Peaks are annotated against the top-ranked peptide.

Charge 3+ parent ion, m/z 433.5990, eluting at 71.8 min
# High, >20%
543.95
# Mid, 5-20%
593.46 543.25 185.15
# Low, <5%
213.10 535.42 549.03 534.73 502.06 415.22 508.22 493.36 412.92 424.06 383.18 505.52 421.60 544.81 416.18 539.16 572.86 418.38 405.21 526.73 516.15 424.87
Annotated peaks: {"y(3) +FLK[Label:13C(6)15N(2)]": 415.22, "y(8)++": 508.22, "y(9)++ +A": 543.95, "y(10)++ +V": 593.46, "b(2) +LV": 213.10, "a(2)": 185.15}
Candidate: LVANLVHHFLK[Label:13C(6)15N(2)]
Match confidence: 99%
Modifications: a heavy SILAC label on K11
Elemental formula: C56[13C]6H99N15[15N]2O13
Calculated monoisotopic mass: 1297.7750 Da
Share of listed intensity explained: 75%
Cleavages seen: 4 of 10
Protein's organism: Staphylococcus aureus
Residues the ladder does not order: N4-H8, F9-K11

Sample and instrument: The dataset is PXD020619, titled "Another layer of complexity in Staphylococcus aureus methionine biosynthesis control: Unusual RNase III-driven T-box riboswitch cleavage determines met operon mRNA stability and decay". Sample from Staphylococcus aureus subsp. aureus str. Newman. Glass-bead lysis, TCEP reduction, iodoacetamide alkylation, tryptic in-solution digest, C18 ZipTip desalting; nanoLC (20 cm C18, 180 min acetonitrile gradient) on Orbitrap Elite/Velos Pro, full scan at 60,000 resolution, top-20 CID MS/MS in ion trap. The peptides come from proteins digested with trypsin. The spectra were recorded with CID fragmentation. Fragment tolerance: 0.5 m/z.